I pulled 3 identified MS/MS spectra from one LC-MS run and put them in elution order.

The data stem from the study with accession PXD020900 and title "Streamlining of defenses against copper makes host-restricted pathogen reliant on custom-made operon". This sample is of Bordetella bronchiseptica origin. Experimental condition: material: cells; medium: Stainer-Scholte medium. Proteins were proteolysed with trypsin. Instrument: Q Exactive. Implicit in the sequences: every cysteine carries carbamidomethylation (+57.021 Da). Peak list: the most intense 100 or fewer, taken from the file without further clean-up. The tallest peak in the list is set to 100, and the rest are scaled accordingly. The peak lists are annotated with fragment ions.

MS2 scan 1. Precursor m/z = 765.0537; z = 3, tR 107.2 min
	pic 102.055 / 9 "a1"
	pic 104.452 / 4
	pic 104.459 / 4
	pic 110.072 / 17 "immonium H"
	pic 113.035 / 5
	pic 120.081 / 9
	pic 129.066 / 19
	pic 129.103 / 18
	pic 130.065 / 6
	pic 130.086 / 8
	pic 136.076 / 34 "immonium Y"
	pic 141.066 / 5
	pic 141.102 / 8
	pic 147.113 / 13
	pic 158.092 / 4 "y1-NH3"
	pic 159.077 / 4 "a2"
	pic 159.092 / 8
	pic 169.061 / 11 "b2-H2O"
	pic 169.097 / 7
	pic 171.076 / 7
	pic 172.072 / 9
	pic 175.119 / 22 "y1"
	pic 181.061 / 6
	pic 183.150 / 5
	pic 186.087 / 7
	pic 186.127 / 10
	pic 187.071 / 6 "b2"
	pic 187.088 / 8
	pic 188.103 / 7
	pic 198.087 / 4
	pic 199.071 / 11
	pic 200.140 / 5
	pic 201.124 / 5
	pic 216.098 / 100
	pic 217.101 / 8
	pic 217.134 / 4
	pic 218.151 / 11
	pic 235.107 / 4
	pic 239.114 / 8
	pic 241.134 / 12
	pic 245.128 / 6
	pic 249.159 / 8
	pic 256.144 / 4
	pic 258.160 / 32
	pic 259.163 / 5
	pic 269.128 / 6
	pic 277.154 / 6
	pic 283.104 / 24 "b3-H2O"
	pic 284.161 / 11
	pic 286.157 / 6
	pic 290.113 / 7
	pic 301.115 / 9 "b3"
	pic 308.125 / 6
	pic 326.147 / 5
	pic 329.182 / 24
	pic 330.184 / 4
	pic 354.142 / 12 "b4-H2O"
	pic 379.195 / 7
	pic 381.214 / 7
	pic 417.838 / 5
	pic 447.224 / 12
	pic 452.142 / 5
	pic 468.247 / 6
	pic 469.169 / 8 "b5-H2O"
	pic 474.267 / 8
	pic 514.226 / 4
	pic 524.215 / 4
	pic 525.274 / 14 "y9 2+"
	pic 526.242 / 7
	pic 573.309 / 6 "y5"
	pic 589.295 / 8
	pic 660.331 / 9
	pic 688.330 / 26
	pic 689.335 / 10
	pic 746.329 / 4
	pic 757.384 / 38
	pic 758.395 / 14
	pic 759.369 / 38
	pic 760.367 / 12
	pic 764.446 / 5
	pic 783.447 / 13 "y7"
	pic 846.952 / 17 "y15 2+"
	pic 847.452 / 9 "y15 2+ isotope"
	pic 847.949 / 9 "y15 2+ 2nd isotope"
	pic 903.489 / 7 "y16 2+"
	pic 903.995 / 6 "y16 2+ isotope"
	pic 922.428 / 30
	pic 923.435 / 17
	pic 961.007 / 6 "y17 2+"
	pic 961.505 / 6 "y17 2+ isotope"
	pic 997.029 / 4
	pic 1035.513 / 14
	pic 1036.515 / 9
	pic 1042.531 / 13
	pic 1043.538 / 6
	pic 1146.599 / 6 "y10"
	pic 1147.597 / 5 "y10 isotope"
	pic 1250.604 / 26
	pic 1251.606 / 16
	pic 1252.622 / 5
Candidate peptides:
1. EGNADIGYGLRPEHPLQQAAR at M+1 | firm

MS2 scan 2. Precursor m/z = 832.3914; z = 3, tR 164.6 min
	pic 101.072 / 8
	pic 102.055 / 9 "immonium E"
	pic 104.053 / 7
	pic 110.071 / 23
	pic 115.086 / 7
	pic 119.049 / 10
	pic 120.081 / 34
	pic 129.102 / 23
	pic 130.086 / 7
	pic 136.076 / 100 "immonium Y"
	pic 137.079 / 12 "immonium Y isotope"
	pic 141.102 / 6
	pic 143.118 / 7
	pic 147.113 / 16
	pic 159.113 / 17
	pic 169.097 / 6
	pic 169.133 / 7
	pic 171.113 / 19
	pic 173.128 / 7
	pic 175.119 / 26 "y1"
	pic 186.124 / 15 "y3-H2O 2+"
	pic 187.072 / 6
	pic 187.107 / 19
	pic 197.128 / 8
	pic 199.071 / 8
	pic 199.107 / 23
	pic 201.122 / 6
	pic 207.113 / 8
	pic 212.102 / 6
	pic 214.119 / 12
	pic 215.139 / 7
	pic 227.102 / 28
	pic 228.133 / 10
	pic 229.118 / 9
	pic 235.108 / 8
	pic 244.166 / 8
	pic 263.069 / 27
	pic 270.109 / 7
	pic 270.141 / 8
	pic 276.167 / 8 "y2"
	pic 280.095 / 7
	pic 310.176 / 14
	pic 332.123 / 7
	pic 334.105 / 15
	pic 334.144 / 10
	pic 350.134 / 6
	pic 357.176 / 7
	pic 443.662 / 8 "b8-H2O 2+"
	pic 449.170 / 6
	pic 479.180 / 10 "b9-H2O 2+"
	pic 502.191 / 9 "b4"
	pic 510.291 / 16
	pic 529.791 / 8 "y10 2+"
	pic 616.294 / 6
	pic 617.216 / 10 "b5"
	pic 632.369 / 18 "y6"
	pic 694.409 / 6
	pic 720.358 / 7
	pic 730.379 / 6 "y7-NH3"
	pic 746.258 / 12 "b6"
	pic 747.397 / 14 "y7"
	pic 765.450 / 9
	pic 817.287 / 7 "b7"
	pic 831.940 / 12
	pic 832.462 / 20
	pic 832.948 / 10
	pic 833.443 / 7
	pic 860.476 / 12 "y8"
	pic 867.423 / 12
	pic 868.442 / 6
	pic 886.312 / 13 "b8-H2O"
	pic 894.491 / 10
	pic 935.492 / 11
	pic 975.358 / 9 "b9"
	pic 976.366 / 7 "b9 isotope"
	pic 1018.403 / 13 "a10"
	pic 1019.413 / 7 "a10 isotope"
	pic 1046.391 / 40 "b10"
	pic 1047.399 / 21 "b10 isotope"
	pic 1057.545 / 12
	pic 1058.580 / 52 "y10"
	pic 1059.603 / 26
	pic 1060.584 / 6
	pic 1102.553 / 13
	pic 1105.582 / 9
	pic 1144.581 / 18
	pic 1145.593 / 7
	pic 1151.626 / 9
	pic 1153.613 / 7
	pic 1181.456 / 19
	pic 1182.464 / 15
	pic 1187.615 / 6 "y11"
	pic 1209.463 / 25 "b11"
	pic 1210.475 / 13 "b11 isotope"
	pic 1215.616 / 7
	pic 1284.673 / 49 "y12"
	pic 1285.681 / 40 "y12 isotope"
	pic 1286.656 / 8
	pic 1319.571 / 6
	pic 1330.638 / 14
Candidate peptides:
1. RDDDDEASAAYPEPTLDTAALTR at M+2 | firm

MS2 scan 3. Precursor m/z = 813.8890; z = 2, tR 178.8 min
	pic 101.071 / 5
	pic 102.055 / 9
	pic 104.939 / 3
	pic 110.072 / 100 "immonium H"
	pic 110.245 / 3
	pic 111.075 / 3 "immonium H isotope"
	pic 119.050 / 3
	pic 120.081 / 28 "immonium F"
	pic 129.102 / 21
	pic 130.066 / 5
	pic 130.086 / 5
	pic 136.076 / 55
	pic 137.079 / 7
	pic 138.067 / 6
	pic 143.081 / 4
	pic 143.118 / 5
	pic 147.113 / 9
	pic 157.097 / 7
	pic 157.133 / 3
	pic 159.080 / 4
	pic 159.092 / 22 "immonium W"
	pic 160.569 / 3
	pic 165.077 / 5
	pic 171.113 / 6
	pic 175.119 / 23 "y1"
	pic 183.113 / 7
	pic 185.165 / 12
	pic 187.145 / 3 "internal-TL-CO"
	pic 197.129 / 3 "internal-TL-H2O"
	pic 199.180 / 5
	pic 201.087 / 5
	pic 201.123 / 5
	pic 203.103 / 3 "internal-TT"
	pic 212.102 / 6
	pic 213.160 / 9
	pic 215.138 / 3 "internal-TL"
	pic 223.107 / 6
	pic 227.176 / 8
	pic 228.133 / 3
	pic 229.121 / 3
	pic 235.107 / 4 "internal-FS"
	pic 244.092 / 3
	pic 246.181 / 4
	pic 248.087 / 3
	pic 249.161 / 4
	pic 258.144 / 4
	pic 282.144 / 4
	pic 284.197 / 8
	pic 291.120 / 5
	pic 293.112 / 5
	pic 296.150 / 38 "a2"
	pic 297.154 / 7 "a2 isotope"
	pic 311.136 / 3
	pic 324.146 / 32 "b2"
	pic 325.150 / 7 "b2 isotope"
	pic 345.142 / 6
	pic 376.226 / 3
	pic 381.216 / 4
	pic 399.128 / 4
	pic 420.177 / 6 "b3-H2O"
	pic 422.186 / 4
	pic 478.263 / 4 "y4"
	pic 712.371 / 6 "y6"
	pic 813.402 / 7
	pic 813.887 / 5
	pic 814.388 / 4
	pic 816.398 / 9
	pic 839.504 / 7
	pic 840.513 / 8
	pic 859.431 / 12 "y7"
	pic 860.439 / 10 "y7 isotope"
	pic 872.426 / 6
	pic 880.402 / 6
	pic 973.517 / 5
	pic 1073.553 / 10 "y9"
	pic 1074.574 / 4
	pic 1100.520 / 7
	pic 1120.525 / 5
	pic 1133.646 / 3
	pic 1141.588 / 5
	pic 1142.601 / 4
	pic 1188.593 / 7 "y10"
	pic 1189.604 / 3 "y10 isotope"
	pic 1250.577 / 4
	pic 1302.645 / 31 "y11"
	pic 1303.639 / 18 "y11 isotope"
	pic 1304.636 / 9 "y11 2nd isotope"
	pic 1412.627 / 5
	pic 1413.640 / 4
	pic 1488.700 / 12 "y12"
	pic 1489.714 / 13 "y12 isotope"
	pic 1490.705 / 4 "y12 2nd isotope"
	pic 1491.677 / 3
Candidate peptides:
1. HWNDTLFSFTTTR at M+1 | firm